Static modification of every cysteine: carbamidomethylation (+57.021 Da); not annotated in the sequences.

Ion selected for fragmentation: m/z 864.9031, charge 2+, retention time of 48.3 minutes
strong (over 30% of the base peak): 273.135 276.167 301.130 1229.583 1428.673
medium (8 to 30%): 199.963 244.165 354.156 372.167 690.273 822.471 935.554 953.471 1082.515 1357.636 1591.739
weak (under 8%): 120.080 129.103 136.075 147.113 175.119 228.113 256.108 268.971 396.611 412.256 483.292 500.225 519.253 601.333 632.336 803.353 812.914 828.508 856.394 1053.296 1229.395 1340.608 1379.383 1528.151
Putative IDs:
#1 HYAQFESSFLGADTR | 0.99
Formula: C77H109N21O25; Error: +0.8 ppm; Explained intensity: 80%; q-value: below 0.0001; Measured neutral mass: 1727.792 Da; Residues the ladder does not order: S7-F9, G11-D13
Matched peaks:
120.080,immonium F
136.075,immonium Y
175.119,y_1
273.135,a_2
276.167,y_2
301.130,b_2
354.156,b_3-H2O
372.167,b_3
500.225,b_4
519.253,y_5
632.336,y_6
856.394,precursor-NH3++
953.471,y_9
1082.515,y_10
1229.583,y_11
1340.608,y_12-NH3
1357.636,y_12
1428.673,y_13
1591.739,y_14

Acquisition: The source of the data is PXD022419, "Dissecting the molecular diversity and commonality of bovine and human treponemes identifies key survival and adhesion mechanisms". Conditions of this sample: organism: Treponema phagedenis; material: cell pellet. The digestion used trypsin. Spectra from Q Exactive.